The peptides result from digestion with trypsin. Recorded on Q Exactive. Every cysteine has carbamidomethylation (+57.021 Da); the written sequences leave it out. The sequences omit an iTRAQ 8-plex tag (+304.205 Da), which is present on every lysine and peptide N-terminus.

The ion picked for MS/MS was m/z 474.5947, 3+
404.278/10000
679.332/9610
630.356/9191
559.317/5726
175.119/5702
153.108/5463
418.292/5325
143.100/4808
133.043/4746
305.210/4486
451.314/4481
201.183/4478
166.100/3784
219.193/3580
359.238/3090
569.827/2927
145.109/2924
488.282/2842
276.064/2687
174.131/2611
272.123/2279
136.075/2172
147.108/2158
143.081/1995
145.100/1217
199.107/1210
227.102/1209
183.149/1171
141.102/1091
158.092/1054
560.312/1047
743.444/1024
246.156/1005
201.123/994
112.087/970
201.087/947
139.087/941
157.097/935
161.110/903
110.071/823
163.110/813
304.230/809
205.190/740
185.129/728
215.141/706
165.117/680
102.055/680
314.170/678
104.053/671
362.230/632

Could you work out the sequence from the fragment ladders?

At charge 3+, a precursor m/z of 474.5947 gives a neutral mass of 1420.762 Da.

y-ion series, C-terminus onward, starting at 19.018 (water plus a proton):
y1 175.119: +156.101 = R
y2 246.156: +71.037 = A
y3 359.238: +113.082 = L/I
y4 488.282: +129.044 = E
y5 559.317: +71.035 = A
y6 630.356: +71.039 = A
y7 743.444: +113.088 = L/I
Last y ion to whole peptide (MH+): 678.33 = residues left unassigned

b ladder, read from the N-terminal end, beginning with a proton (1.007):
b1 404.278: +403.271 = V with the terminal +304.21
b3 679.332: +275.054 = a gap that fits C(+57.02) + D (order open)

These steps get as far as V[gap 275.054]LAAELAR, leaving the gaps open. Mass does not tell L from I, so L stands for either.

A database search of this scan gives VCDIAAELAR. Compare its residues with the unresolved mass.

C(cam)D accounts for the 275.054 gap (calc. 275.058).
Total: 1420.765 Da calculated, 1420.762 Da from the precursor.

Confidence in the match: confident
Ion assignments: b1 404.278, b3 679.332, y6 630.356, y5 559.317, y1 175.119, immonium C(cam) 133.043, whole tag 305.210, y3 359.238, y4 488.282, internal AAE 272.123, y1-17 158.092, y7 743.444, y2 246.156, immonium R-17 112.087, immonium E 102.055, internal AEL 314.170